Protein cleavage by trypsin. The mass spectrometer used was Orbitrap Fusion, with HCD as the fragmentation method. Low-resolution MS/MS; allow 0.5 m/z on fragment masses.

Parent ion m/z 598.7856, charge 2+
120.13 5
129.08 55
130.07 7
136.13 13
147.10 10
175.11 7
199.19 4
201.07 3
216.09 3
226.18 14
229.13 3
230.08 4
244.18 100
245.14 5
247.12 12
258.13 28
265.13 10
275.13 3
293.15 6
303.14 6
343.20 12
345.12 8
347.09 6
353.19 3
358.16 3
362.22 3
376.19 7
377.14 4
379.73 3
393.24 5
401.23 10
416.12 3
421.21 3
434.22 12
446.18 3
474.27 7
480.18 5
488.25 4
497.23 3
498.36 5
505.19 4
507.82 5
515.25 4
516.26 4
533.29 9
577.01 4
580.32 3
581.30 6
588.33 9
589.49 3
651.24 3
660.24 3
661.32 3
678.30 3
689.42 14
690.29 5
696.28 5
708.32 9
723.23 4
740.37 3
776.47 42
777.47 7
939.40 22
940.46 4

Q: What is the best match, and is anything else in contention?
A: GAEYSTNMVPK 0.99

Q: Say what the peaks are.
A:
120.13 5 ?
129.08 55 b2
130.07 7 ?
136.13 13 immonium Y
147.10 10 y1
175.11 7 ?
199.19 4 ?
201.07 3 ?
216.09 3 ?
226.18 14 y2-H2O
229.13 3 ?
230.08 4 a3
244.18 100 y2
245.14 5 ?
247.12 12 ?
258.13 28 b3
265.13 10 ?
275.13 3 ?
293.15 6 ?
303.14 6 ?
343.20 12 y3
345.12 8 ?
347.09 6 ?
353.19 3 ?
358.16 3 ?
362.22 3 ?
376.19 7 ?
377.14 4 ?
379.73 3 ?
393.24 5 a4
401.23 10 ?
416.12 3 ?
421.21 3 b4
434.22 12 ?
446.18 3 ?
474.27 7 y4
480.18 5 a5
488.25 4 ?
497.23 3 ?
498.36 5 ?
505.19 4 ?
507.82 5 ?
515.25 4 ?
516.26 4 ?
533.29 9 ?
577.01 4 ?
580.32 3 ?
581.30 6 a6
588.33 9 y5
589.49 3 y5 M+1
651.24 3 ?
660.24 3 ?
661.32 3 ?
678.30 3 ?
689.42 14 y6
690.29 5 y6 M+1
696.28 5 ?
708.32 9 ?
723.23 4 b7
740.37 3 ?
776.47 42 y7
777.47 7 y7 M+1
939.40 22 y8
940.46 4 y8 M+1

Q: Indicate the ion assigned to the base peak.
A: m/z 244.18 is y2: the last 2 residues (PK), charge 1+.

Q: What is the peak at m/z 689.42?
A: For m/z 689.42, the assignment is y6: the last 6 residues (TNMVPK), charge 1+.